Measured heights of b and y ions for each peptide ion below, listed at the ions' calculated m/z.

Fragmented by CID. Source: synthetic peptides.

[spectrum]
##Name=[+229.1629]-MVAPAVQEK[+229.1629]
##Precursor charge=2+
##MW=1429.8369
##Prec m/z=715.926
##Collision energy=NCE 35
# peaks
> 1070.6407   27 (y8)
> 1055.5757   12 (b8)
> 971.5723   45 (y7)
> 926.5331   7 (b7)
> 900.5352   100 (y6)
> 803.4824   5 (y5)
> 798.4745   12 (b6)
> 732.4453   9 (y4)
> 699.4061   10 (b5)
> 633.3769   18 (y3)
> 628.3690   2 (b4)
> 531.3162   72 (b3)
> 505.3183   11 (y2)
> 486.2898   2 (y7(2+))
> 460.2791   53 (b2)
> 450.7712   3 (y6(2+))
> 376.2757   22 (y1)
> 361.2107   35 (b1)

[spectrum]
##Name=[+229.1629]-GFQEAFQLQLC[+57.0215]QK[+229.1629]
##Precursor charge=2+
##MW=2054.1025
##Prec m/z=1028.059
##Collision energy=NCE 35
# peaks
> 1768.9254   6 (y12)
> 1679.8413   33 (b12)
> 1621.8569   17 (y11)
> 1551.7827   17 (b11)
> 1493.7983   17 (y10)
> 1391.7521   47 (b10)
> 1364.7557   61 (y9)
> 1293.7186   50 (y8)
> 1278.6680   44 (b9)
> 1150.6094   53 (b8)
> 1146.6503   47 (y7)
> 1037.5254   56 (b7)
> 1018.5917   100 (y6)
> 909.4668   50 (b6)
> 905.5076   61 (y5)
> 884.9663   11 (y12(2+))
> 811.4321   11 (y11(2+))
> 777.4490   75 (y4)
> 762.3984   67 (b5)
> 747.4028   8 (y10(2+))
> 691.3613   78 (b4)
> 682.8815   6 (y9(2+))
> 664.3650   72 (y3)
> 647.3630   17 (y8(2+))
> 562.3187   31 (b3)
> 509.7995   3 (y6(2+))
> 504.3343   25 (y2)
> 434.2601   8 (b2)
> 376.2757   67 (y1)

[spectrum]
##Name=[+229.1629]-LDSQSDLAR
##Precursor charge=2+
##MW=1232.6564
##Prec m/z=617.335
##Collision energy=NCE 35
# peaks
> 1059.5520   16 (b8)
> 988.5148   12 (b7)
> 891.4166   15 (y8)
> 875.4308   100 (b6)
> 776.3897   55 (y7)
> 760.4039   4 (b5)
> 689.3577   2 (y6)
> 673.3718   6 (b4)
> 561.2991   3 (y5)
> 545.3132   4 (b3)
> 474.2671   1 (y4)
> 458.2812   49 (b2)
> 359.2401   49 (y3)
> 343.2543   6 (b1)
> 175.1190   2 (y1)

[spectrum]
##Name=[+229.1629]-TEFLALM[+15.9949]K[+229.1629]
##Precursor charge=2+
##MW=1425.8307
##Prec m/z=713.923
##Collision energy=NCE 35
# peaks
> 1096.6274   17 (y7)
> 1051.5696   22 (b7)
> 967.5848   57 (y6)
> 904.5341   100 (b6)
> 820.5164   30 (y5)
> 791.4501   78 (b5)
> 720.4130   57 (b4)
> 707.4323   48 (y4)
> 636.3952   87 (y3)
> 607.3289   78 (b3)
> 523.3112   43 (y2)
> 460.2605   91 (b2)
> 376.2757   74 (y1)
> 331.2179   22 (b1)

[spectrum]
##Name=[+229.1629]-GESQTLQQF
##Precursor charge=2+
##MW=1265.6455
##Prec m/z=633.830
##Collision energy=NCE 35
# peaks
> 1101.5737   1 (b8)
> 973.5152   64 (b7)
> 851.4258   2 (y7)
> 845.4566   100 (b6)
> 764.3937   1 (y6)
> 732.3726   19 (b5)
> 535.2875   7 (y4)
> 503.2663   4 (b3)
> 422.2034   27 (y3)
> 416.2343   4 (b2)
> 294.1448   20 (y2)

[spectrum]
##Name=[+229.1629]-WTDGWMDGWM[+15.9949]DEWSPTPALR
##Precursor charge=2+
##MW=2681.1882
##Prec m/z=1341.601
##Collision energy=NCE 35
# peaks
> 1941.7773   4 (b13)
> 1807.7778   4 (y15)
> 1755.6981   4 (b12)
> 1676.7373   4 (y14)
> 1626.6555   17 (b11)
> 1561.7104   41 (y13)
> 1364.5931   4 (b9)
> 1318.6096   9 (y11)
> 1178.5138   7 (b8)
> 1171.5742   9 (y10)
> 1133.9802   4 (y19(2+))
> 1121.4923   100 (b7)
> 1056.5472   52 (y9)
> 1006.4654   9 (b6)
> 927.5047   20 (y8)
> 904.3925   2 (y15(2+))
> 875.4249   9 (b5)
> 741.4254   11 (y7)
> 689.3456   4 (b4)
> 654.3933   9 (y6)
> 632.3242   72 (b3)
> 517.2972   4 (b2)
> 456.2929   4 (y4)
> 416.2495   2 (b1)

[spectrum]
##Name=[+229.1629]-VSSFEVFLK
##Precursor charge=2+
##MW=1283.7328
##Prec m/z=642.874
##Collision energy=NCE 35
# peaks
> 1138.6345   45 (b8)
> 1025.5505   73 (b7)
> 956.5088   6 (y8)
> 878.4821   100 (b6)
> 869.4767   2 (y7)
> 782.4447   2 (y6)
> 779.4137   91 (b5)
> 650.3711   5 (b4)
> 635.3763   30 (y5)
> 506.3337   41 (y4)
> 503.3027   4 (b3)
> 478.7580   2 (y8(2+))
> 416.2707   3 (b2)
> 407.2653   28 (y3)
> 329.2386   6 (b1)
> 260.1969   21 (y2)

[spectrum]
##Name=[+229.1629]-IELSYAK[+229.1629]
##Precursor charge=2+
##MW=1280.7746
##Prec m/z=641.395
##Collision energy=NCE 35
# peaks
> 939.5349   60 (y6)
> 906.5134   17 (b6)
> 835.4763   15 (b5)
> 810.4922   53 (y5)
> 697.4082   51 (y4)
> 672.4130   23 (b4)
> 610.3762   51 (y3)
> 585.3809   100 (b3)
> 472.2969   62 (b2)
> 470.2711   1 (y6(2+))
> 447.3128   26 (y2)
> 376.2757   21 (y1)
> 343.2543   28 (b1)

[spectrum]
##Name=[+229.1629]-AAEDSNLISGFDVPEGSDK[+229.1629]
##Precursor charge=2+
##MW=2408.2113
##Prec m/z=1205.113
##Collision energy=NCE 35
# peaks
> 1908.9388   3 (y16)
> 1831.8911   1 (b16)
> 1793.9119   17 (y15)
> 1774.8696   6 (b15)
> 1706.8799   2 (y14)
> 1592.8369   5 (y13)
> 1548.7743   49 (b13)
> 1479.7528   14 (y12)
> 1449.7059   76 (b12)
> 1366.6688   43 (y11)
> 1334.6790   12 (b11)
> 1279.6367   18 (y10)
> 1222.6154   5 (y9)
> 1187.6106   6 (b10)
> 1130.5891   15 (b9)
> 1075.5469   16 (y8)
> 1043.5570   49 (b8)
> 960.5200   68 (y7)
> 930.4730   42 (b7)
> 861.4515   100 (y6)
> 817.3889   23 (b6)
> 764.3987   4 (y5)
> 703.3460   5 (b5)
> 635.3562   22 (y4)
> 616.3140   39 (b4)
> 578.3347   2 (y3)
> 501.2870   6 (b3)
> 491.3027   3 (y2)
> 376.2757   19 (y1)
> 372.2444   2 (b2)